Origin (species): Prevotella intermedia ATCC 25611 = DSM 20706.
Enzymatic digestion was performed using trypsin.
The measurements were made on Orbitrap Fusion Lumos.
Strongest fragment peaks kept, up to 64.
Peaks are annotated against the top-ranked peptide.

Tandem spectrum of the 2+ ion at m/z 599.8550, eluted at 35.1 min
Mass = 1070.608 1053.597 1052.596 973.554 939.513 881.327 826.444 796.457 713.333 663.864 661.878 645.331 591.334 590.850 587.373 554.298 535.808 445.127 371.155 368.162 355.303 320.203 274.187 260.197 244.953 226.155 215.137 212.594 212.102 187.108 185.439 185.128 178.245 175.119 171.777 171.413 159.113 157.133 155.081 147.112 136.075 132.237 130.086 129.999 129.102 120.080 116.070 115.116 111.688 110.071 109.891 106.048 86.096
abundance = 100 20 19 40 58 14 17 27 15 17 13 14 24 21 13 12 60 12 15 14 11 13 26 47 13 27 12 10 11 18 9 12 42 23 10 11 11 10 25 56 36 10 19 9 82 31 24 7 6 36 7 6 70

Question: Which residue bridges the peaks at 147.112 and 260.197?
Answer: Difference 113.085, in line with leucine or isoleucine (L/I) (residue mass 113.084).

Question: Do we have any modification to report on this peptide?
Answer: Yes, specifically methylation on E9.

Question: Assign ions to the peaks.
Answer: y1+ +K (147.112); y2+ +L (260.197); y5+ +LAE[+14.0157] (587.373); y9+ (973.554); y10+ +P (1070.608); y10++ (535.808); b2+ +KP (226.155); b8+ (796.457); b9+ +E[+14.0157] (939.513); b10+ +L (1052.596); y1-H2O+ (129.102); y1-NH3+ (130.086); precursor-H2O++ (590.850); internal-PG (155.081); internal-LA-CO (157.133); internal-LA (185.128); internal-PGSE (371.155); L/I immonium (86.096); b10+ 13C (1053.597)

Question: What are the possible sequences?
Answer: {"KPGSEILAE[+14.0157]LK": 0.90}